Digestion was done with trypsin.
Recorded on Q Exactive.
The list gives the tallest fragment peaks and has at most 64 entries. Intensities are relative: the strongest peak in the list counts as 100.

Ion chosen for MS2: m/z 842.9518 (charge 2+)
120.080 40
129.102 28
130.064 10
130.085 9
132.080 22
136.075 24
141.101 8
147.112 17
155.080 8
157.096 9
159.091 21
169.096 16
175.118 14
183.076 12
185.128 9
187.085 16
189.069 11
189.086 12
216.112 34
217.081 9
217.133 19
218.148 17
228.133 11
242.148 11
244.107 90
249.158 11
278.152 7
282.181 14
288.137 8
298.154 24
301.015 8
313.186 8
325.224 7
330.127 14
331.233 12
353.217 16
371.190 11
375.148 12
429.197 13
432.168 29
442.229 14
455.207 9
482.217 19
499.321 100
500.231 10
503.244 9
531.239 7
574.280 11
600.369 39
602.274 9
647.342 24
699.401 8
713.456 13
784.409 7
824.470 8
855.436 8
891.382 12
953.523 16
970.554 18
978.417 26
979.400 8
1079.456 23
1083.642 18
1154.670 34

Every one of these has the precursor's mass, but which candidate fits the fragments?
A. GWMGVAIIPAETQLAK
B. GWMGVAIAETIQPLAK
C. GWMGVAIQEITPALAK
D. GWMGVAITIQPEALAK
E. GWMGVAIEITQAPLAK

Answer: C, GWMGVAIQEITPALAK.

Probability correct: 99%
Peak identities:
  147.112 y1
  218.148 y2
  331.233 y3
  499.321 y5
  600.369 y6
  713.456 y7
  970.554 y9
  1083.642 y10
  1154.670 y11
  244.107 b2
  375.148 b3
  432.168 b4
  531.239 b5
  602.274 b6
  129.102 y1-H2O
  130.085 y1-NH3
  953.523 y9-NH3
  216.112 a2
  503.244 a5
  574.280 a6
  141.101 int. PA-CO
  157.096 int. GV
  169.096 int. PA
  185.128 int. AI
  189.069 int. MG
  228.133 int. GVA
  242.148 int. IQ
  282.181 int. PAL
  288.137 int. MGV
  313.186 int. AIQ
  353.217 int. PALA
  371.190 int. IQE
  442.229 int. AIQE
  159.091 imm. W